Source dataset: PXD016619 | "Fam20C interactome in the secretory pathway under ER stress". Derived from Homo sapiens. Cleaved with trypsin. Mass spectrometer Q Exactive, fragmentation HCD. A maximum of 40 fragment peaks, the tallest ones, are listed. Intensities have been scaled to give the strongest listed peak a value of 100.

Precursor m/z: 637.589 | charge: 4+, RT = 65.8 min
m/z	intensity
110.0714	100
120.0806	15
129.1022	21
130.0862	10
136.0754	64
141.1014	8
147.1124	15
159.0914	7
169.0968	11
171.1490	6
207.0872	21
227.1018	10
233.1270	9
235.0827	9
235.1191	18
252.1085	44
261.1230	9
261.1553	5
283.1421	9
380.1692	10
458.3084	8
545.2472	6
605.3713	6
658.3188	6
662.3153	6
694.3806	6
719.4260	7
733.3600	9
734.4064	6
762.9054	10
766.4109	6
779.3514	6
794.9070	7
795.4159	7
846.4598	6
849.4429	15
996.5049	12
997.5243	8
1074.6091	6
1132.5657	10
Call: HNPAIEALLHDLSSQRITSVAM(ox)K
Confidence: high, 90%
Modified residues: oxidation on M22 | Theoretical neutral mass: 2546.3275 Da | Matched intensity: 42% | Cleavages seen: 4 of 22 | Taxon: Homo sapiens | Neutral mass: 2546.327 Da | Order taken from the database: H1-N2, P3-A7, H10-M22
Interpreted peaks: 110.07: Imm-H; 252.11: b2; 129.10: y1-H2O; 147.11: y1; 130.09: y1-NH3; 762.91: y14-CH4SO(2+); 235.08: b2-NH3; 733.36: b7; 795.42: y14(2+) 13C; 794.91: y14(2+)